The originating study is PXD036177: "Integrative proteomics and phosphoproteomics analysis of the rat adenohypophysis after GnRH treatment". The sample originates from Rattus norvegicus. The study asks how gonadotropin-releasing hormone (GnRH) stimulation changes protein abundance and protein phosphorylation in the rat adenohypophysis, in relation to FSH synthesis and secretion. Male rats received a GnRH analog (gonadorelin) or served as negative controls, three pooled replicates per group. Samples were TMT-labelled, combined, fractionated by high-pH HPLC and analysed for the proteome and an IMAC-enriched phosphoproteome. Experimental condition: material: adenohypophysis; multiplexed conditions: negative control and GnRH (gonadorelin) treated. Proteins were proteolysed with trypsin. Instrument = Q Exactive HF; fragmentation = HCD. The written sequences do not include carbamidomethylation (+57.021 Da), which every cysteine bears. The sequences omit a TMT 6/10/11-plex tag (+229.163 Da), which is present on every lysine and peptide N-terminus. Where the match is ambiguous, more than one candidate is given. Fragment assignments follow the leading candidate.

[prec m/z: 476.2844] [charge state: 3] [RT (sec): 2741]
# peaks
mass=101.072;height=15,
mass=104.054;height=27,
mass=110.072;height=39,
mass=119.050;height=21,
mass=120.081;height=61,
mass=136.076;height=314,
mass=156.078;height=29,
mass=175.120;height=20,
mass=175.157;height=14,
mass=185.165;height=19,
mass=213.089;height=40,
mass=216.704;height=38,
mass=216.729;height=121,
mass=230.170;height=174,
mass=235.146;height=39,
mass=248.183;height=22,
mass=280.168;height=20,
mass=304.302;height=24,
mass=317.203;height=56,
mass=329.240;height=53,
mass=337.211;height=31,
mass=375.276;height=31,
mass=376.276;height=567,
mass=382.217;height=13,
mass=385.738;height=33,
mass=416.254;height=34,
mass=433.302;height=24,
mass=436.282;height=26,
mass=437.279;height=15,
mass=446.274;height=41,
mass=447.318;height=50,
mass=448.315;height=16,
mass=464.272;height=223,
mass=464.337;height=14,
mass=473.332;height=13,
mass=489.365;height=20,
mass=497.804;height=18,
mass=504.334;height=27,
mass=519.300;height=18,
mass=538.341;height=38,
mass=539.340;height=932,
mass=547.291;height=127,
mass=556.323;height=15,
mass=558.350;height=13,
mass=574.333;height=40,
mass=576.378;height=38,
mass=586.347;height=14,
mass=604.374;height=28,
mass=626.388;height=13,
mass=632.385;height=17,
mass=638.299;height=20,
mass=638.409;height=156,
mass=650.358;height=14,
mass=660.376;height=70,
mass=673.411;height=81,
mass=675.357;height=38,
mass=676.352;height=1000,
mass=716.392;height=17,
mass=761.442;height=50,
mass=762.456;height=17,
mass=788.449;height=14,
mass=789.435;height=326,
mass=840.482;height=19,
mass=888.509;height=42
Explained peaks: 376.28 y1 +K, 539.34 y2 +Y, 638.41 y3 +V, 317.20 b1 +S, 464.27 b2 +F, 676.35 b4 +PD, 789.44 b5 +I, 888.51 b6 +V, 761.44 a5, 213.09 int PD, 120.08 F immonium, 136.08 Y immonium, 230.17 intact tag
Rank 1: SFPDIVYK
Match confidence: 99%
Modifications: only the fixed ones
Molecular formula: C63[13C]8H109N11[15N]2O17
Monoisotopic mass: 1425.8273 Da
Mass error: +2.8 ppm
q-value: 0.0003
Species: Rattus norvegicus
Order not shown by the fragments: P3-D4